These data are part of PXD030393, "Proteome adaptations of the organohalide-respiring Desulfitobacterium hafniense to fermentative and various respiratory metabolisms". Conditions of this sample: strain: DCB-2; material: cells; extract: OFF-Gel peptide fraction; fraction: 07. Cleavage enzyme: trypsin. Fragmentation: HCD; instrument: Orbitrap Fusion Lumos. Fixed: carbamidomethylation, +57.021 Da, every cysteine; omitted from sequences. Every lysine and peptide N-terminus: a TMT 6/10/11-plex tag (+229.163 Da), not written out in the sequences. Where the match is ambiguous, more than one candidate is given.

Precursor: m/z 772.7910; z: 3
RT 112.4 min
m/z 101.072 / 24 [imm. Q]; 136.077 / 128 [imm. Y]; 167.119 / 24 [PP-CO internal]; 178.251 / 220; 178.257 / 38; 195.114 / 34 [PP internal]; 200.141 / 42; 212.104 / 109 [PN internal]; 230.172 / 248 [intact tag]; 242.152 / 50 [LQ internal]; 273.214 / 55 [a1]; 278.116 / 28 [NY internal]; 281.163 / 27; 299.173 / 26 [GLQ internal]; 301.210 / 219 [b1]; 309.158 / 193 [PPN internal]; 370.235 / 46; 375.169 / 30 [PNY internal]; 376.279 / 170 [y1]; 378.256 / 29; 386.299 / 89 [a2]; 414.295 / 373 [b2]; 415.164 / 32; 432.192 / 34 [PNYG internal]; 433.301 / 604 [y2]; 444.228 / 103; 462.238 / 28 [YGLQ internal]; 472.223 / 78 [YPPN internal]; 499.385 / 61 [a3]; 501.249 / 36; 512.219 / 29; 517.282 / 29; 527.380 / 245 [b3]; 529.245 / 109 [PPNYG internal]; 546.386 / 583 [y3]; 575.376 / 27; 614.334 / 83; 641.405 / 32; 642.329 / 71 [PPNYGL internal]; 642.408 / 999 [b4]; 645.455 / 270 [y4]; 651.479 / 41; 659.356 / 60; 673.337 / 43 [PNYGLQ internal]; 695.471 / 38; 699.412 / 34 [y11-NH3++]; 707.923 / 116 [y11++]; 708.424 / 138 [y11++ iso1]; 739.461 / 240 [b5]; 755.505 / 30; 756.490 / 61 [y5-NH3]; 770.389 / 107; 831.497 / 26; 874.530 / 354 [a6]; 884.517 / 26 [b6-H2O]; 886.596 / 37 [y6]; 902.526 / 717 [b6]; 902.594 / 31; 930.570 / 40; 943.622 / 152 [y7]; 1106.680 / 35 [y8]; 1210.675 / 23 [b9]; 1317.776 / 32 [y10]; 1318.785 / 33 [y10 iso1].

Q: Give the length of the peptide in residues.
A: 17 amino acid residues.

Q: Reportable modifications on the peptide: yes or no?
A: No, there is none to report.

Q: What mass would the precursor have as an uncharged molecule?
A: Result 2315.351 Da; calc: (m/z − 1.00728) × 3.

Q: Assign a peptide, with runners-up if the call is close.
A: ALIDPYPPNYGLQVIGK
Confidence: 0.99

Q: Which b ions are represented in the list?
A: b1, b2, b3, b4, b5, b6 and b9.